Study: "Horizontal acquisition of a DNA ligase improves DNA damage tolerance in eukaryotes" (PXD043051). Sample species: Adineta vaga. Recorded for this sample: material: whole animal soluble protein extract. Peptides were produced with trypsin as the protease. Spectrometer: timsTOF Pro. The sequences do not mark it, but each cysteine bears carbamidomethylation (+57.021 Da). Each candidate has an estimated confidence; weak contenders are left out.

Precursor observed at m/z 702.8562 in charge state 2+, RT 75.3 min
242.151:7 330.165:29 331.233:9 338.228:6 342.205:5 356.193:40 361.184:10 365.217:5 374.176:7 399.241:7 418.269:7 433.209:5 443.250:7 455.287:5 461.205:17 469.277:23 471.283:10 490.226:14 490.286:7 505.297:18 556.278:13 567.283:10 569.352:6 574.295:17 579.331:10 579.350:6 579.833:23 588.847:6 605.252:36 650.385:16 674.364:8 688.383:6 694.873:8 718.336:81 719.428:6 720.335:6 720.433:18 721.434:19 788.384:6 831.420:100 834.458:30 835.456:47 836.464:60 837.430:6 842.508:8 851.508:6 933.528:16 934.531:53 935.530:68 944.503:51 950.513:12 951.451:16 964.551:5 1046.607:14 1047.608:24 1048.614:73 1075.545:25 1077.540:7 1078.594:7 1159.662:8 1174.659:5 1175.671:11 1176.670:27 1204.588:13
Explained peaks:
330.165	b3
342.205	ILD internal
361.184	y3
374.176	LEM internal
433.209	a4
455.287	LILD internal
461.205	b4
490.226	y4
556.278	b5-H2O
574.295	b5
605.252	y5
718.336	y6
831.420	y7
944.503	y8
1075.545	y9
1204.588	y10
What it could be:
1) SLEMLILDEADR | 99%
Looks chimeric with: NLQLVDTLSSIAK (2+, m/z 701.40): y3 331.233, b3 356.193, y4 418.269, b4 469.277, y5 505.297, y7 719.428, y8 834.458, y9 933.528, y10 1046.607, y11 1174.659